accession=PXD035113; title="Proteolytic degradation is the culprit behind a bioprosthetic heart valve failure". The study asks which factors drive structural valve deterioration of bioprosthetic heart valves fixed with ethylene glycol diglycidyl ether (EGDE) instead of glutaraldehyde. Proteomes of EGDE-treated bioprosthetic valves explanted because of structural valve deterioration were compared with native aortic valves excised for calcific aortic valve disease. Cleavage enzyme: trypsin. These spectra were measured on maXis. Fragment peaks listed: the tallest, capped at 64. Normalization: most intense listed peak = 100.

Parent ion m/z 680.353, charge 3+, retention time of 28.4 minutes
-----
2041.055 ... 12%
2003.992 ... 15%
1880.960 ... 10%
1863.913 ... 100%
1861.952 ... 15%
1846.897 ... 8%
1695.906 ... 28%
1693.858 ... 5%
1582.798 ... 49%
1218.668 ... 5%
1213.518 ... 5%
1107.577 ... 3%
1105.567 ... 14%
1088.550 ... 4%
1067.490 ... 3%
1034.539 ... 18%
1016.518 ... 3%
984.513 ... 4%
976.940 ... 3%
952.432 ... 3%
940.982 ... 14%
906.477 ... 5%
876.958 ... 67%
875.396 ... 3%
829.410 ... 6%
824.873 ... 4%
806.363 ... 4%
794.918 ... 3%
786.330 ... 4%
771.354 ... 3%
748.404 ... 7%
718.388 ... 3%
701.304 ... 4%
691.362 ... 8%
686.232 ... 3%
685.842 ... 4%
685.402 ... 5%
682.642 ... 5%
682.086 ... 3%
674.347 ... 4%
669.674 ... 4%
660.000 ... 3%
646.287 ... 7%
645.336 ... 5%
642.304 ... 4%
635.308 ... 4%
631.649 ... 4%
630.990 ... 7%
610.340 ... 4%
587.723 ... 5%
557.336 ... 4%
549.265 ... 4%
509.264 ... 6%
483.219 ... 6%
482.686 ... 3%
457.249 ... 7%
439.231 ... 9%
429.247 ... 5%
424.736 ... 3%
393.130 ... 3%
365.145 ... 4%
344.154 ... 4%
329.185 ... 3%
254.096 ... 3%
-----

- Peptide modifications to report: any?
  No reportable modification.

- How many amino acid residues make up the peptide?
  The peptide is 18 residues long.

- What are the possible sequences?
  ASQGISNYLAWYQQKPGK, probability 90%

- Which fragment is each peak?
  1863.913 = y16-17; 876.958 = y15^2; 1582.798 = y13; 1695.906 = y14; 1034.539 = y8; 1105.567 = y9; 940.982 = y16^2; 1880.960 = y16; 439.231 = b5-18; 691.362 = y11^2; 457.249 = b5; 509.264 = y8-17^2; 1218.668 = y10; 685.402 = y6; 429.247 = a5; 365.145 = int. SNY; 557.336 = y5; 344.154 = b4; 674.347 = precursor-18^3; 1088.550 = y9-17; 984.513 = y17^2; 424.736 = y7^2

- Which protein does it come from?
  Immunoglobulin kappa variable 1-27 (IGKV1-27, A0A075B6S5), residues 47 to 64.

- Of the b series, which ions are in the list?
  b4 and b5.